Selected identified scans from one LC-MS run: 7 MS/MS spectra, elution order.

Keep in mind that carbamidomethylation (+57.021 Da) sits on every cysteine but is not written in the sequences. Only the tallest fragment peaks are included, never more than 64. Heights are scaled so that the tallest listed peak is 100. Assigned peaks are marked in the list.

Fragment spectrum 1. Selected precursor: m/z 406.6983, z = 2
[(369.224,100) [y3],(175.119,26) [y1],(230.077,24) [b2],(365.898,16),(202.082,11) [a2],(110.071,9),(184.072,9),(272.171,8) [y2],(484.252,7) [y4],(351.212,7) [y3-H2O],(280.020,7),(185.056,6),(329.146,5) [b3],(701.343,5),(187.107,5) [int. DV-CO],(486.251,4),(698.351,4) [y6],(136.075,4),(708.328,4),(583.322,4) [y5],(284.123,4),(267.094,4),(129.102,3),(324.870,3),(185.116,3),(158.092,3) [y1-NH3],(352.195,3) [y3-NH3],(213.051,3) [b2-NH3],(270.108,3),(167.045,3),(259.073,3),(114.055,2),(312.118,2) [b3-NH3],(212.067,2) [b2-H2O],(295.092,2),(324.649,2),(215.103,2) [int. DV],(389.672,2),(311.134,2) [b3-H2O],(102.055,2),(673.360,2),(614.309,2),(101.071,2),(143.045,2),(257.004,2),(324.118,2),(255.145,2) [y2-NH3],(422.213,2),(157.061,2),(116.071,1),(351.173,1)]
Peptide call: NDVDPPR
Certainty: 99%

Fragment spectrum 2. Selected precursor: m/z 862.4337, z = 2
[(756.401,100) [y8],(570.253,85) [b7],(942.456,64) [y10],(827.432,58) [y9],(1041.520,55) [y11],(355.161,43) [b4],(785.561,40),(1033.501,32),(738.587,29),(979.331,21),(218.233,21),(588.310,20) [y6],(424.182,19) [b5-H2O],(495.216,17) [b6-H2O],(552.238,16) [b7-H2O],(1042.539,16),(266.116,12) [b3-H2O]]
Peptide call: [Gln->pyro-Glu]-QTAASAGLVDAPAPSAASR
Certainty: 90%

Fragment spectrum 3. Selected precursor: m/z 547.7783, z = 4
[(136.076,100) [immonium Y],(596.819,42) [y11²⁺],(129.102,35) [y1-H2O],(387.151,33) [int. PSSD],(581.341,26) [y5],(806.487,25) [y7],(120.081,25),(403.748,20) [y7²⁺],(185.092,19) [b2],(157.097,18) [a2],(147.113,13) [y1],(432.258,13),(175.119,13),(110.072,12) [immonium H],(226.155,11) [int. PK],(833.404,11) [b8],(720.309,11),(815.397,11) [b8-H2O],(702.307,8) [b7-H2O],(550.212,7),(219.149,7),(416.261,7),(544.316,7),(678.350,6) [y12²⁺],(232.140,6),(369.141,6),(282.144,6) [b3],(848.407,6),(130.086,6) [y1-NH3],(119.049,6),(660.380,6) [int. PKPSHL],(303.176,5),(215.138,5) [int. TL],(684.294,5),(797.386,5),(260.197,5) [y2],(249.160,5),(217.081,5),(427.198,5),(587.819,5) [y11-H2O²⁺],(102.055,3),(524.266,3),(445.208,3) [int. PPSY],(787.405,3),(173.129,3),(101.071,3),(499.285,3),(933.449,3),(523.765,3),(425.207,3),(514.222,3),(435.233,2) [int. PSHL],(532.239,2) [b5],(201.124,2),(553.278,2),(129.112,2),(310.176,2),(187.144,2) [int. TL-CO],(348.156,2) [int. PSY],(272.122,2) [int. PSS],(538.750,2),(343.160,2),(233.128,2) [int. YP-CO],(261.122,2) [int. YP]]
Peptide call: SPPSYSTLYPSSDPKPSHLK
Certainty: 99%

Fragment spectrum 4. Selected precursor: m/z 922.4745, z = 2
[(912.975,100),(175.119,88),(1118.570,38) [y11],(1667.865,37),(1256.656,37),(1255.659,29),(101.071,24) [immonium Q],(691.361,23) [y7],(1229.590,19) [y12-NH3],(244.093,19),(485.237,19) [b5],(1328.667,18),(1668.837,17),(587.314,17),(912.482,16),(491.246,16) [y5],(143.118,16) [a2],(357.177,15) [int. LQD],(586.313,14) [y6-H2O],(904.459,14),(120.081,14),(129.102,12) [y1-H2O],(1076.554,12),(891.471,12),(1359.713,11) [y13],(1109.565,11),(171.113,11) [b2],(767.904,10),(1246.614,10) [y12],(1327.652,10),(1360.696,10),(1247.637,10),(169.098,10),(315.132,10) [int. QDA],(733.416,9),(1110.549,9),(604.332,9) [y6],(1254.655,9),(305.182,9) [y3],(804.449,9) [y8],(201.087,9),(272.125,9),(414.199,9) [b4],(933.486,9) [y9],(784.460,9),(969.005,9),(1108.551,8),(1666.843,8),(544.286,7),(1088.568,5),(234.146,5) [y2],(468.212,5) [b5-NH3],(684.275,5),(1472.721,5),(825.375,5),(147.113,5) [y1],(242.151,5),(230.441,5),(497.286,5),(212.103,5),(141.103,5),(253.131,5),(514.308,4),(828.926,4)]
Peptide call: GLQDALQGQELSLGEASK
Certainty: 99%

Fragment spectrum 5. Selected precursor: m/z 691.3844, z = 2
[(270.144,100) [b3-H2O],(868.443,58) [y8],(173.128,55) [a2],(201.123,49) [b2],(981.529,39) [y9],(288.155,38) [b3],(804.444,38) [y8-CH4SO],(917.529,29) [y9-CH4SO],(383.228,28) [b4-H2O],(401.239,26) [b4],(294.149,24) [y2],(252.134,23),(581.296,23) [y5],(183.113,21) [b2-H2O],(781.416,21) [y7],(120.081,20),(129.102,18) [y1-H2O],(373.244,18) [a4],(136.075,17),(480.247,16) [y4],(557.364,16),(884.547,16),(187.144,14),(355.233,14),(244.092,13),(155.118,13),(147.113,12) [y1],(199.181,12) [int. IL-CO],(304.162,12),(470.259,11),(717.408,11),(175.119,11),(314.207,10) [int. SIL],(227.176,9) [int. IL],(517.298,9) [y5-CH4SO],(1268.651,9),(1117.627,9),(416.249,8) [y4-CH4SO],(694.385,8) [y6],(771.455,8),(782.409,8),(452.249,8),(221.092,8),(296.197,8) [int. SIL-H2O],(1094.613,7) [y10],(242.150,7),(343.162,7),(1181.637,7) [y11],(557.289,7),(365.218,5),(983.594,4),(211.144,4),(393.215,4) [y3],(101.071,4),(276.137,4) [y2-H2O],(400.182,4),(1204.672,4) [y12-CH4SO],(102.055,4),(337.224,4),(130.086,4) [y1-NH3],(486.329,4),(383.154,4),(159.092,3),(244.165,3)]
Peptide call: ISSILSSLTSVM[Oxidation]K
Certainty: 99%

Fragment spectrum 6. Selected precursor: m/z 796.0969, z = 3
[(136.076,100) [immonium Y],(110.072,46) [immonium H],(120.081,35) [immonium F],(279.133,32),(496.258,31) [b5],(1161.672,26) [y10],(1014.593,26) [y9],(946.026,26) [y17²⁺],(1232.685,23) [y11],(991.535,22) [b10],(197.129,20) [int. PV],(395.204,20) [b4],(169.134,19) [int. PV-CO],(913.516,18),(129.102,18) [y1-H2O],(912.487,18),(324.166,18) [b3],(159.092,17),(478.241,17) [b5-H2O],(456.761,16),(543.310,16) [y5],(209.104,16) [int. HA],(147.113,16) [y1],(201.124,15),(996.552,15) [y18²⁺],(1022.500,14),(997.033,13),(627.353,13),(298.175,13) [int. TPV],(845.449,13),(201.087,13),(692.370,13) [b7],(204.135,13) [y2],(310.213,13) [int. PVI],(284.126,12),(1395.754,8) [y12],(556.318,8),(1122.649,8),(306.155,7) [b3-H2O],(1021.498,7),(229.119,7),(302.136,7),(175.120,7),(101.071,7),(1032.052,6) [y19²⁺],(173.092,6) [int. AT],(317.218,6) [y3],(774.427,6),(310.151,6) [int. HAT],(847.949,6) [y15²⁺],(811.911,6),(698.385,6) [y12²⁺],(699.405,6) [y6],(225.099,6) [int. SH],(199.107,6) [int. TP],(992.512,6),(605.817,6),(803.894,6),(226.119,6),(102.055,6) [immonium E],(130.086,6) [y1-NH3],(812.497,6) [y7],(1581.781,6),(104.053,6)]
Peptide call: VSHATPVIADYAFTTLRPELGK
Certainty: 99%

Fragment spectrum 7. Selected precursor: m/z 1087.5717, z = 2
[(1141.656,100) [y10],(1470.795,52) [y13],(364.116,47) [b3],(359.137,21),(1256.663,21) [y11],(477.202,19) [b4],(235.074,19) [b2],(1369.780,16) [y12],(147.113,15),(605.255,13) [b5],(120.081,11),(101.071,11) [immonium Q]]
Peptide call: M[Oxidation]SELQVTLDPVQLESSLLR
Certainty: 90%

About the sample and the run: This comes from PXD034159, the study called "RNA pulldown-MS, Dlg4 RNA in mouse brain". Sample source (organism): Mus musculus. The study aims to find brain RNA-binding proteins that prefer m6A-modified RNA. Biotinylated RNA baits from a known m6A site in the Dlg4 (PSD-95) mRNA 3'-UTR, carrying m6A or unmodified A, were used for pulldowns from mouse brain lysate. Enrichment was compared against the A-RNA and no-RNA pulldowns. For digestion, trypsin was used. Spectrometer: Q Exactive HF.